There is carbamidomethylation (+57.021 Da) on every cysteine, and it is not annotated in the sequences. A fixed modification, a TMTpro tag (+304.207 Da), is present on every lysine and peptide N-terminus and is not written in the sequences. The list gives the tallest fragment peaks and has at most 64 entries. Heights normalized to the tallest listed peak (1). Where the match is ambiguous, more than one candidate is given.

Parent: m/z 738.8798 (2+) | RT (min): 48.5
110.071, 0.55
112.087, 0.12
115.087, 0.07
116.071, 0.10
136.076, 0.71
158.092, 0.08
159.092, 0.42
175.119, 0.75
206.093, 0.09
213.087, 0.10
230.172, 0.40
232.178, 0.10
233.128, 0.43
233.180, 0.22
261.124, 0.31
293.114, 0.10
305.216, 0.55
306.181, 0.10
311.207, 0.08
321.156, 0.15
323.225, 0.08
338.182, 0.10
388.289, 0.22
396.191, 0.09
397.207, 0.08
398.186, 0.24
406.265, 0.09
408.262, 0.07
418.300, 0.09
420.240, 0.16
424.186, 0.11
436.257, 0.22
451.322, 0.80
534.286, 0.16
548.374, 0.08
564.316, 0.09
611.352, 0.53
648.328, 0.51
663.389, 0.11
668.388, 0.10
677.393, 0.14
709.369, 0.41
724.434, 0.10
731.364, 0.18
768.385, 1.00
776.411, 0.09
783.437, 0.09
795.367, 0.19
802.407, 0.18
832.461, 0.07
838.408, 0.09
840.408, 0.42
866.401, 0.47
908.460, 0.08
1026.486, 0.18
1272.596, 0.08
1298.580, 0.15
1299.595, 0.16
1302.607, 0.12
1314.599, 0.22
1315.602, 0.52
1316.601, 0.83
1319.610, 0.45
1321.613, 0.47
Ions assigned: {"175.119": "y1+ +R", "338.182": "y2+ +Y", "768.385": "y5+ +MWL", "406.265": "b1+ +T", "709.369": "b4+ +TSD", "840.408": "b5+ +M", "1026.486": "b6+ +W", "158.092": "y1-NH3+", "321.156": "y2-NH3+", "112.087": "Imm-R-NH3", "136.076": "Imm-Y", "159.092": "Imm-W", "305.216": "cleaved tag"}
Peptide candidates:
1) TTSDMWLYR (99%)
Mods: only the fixed ones
Formula: C60[13C]7H102N14[15N]2O19S
Matched intensity: 31%
Protein: Probable E3 ubiquitin-protein ligase HERC1 (HERC1, Q15751)
Protein's organism: Homo sapiens
Observed mass: 1475.745 Da
Order taken from the database: T2-D4
Another precursor seems to contribute: DNNM[+15.9949]APYYEALCK (3+), giving y1+ 451.322, b2+ 534.286, y2+ 611.352, b3+ 648.328, y3+ 724.434, b4+ 795.367, b5+ 866.401

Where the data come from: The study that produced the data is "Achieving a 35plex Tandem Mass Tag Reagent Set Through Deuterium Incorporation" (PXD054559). Source species: Homo sapiens. Experimental condition: material: cells. Digestion was done with trypsin. Fragmentation method: HCD.